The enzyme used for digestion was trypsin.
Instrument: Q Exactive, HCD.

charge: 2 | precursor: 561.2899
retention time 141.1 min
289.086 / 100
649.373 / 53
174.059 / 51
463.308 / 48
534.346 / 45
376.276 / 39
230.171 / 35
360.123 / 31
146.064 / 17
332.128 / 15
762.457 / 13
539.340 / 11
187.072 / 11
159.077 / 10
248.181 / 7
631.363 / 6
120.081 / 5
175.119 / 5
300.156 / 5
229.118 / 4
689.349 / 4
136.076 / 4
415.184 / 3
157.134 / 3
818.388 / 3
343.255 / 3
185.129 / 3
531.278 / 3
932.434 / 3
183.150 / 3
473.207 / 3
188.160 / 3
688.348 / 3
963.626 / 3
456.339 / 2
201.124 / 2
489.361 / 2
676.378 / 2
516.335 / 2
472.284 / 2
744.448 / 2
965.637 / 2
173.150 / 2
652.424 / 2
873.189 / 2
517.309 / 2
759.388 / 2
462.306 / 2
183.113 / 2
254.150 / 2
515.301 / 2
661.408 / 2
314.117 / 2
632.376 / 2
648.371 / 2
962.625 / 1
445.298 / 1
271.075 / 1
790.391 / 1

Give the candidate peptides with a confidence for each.
1. [Acetyl]-MDALDASK[TMT6plex], probability 99%

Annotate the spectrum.
376.276 is y1, 463.308 is y2, 534.346 is y3, 649.373 is y4, 762.457 is y5, 174.059 is b1, 289.086 is b2, 360.123 is b3, 473.207 is b4, 445.298 is y2-H2O, 516.335 is y3-H2O, 631.363 is y4-H2O, 744.448 is y5-H2O, 271.075 is b2-H2O, 146.064 is a1, 332.128 is a3, 157.134 is internal AL-CO, 159.077 is internal AS, 185.129 is internal AL, 187.072 is internal DA, 201.124 is internal LD-CO, 229.118 is internal LD, 300.156 is internal DAL, 415.184 is internal DALD, 230.171 is whole tag